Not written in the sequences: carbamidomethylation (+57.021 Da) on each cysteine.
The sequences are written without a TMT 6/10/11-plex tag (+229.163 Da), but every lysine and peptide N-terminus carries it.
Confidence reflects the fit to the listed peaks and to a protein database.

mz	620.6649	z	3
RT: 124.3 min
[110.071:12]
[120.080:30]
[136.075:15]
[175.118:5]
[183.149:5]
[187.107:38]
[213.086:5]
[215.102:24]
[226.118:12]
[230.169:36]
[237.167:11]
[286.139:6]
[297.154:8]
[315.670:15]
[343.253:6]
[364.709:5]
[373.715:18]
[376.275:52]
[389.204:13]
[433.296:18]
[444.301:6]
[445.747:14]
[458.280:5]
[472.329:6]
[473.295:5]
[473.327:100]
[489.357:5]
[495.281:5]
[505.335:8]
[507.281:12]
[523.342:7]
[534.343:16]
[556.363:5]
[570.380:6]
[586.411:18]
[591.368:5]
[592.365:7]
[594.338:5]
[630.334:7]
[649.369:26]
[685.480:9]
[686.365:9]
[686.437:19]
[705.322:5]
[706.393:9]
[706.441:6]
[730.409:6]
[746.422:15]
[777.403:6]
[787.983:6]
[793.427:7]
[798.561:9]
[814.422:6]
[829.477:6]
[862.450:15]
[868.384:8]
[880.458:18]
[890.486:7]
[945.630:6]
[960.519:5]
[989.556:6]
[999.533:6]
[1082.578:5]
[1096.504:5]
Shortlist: {"LTFDSSFSPN[Deamidated]TGK": "confident, 99%"}
Theoretical neutral mass: 1858.9718 Da | Error: +0.6 ppm | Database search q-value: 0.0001 | Species: Felis catus | Precursor neutral mass: 1858.973 Da
Fragment ions: 120.08 = imm F; 230.17 = tag ion; 343.25 = b1; 364.71 = y5-H2O²⁺; 373.72 = y5²⁺; 376.28 = y1; 433.30 = y2; 444.30 = b2; 534.34 = y3; 591.37 = b3; 649.37 = y4; 706.39 = b4; 746.42 = y5; 793.43 = b5; 862.45 = b6-H2O; 880.46 = b6

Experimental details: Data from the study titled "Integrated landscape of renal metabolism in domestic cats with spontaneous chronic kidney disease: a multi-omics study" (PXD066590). The sample originates from Felis catus. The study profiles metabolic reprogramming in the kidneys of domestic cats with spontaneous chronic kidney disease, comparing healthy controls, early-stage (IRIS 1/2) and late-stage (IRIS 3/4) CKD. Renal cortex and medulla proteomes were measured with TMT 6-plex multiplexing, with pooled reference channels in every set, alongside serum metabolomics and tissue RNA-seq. Sample conditions: material: kidney cortex. Proteins were cut into peptides with trypsin. Source instrument: Orbitrap Fusion Lumos.